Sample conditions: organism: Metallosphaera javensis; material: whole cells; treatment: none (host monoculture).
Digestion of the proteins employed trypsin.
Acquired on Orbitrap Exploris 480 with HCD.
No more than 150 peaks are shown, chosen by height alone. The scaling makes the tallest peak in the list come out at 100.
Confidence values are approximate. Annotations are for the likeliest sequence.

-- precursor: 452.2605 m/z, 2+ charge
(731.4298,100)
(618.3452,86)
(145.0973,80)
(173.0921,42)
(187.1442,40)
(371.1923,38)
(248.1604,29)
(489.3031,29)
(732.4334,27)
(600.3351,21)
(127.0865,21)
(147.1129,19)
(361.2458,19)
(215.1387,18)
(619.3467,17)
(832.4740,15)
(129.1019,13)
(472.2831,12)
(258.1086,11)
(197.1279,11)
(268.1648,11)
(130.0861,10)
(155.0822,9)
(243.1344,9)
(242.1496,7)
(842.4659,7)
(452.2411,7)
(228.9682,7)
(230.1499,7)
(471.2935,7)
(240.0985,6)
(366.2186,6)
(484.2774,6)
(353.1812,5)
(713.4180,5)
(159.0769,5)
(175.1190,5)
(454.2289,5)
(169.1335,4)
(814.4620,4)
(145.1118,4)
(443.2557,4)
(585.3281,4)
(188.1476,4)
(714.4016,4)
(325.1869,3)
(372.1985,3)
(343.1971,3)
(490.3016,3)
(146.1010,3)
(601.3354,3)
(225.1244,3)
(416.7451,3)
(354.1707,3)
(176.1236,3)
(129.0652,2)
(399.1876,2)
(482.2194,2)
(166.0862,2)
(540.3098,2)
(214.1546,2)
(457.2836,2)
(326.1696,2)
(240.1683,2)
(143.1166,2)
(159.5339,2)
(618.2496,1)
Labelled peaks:
* 129.10 = y1-H2O+
* 130.09 = y1-NH3+
* 145.10 = a2+
* 146.10 = a2+ M+1
* 147.11 = y1+
* 155.08 = b2-H2O+
* 173.09 = b2+
* 187.14 = internal TL-CO
* 188.15 = internal TL-CO M+1
* 197.13 = internal TL-H2O
* 214.15 = internal QL-CO
* 215.14 = internal TL
* 225.12 = internal LE-H2O
* 230.15 = y2-H2O+
* 240.10 = internal EQ-H2O
* 242.15 = internal QL
* 243.13 = internal LE
* 248.16 = y2+
* 258.11 = internal EQ
* 268.16 = b3-H2O+
* 325.19 = internal QLT-H2O
* 343.20 = internal QLT
* 353.18 = internal LEQ-H2O
* 361.25 = y3+
* 366.22 = y6++
* 371.19 = internal LEQ
* 372.20 = internal LEQ M+1
* 416.75 = y7++
* 443.26 = p-H2O++
* 471.29 = y4-H2O+
* 484.28 = internal LEQL
* 489.30 = y4+
* 490.30 = y4+ M+1
* 600.34 = y5-H2O+
* 601.34 = y5-H2O+ M+1
* 618.35 = y5+
* 619.35 = y5+ M+1
* 713.42 = y6-H2O+
* 714.40 = y6-NH3+
* 731.43 = y6+
* 732.43 = y6+ M+1
* 814.46 = y7-H2O+
* 832.47 = y7+
Shortlist:
  ATLEQLTK | 99%
Modified residues: none
Elemental formula: C39H70N10O14
Mass error: -0.9 ppm
Share of listed intensity explained: 87%
Backbone bonds with an ion: 7 of 7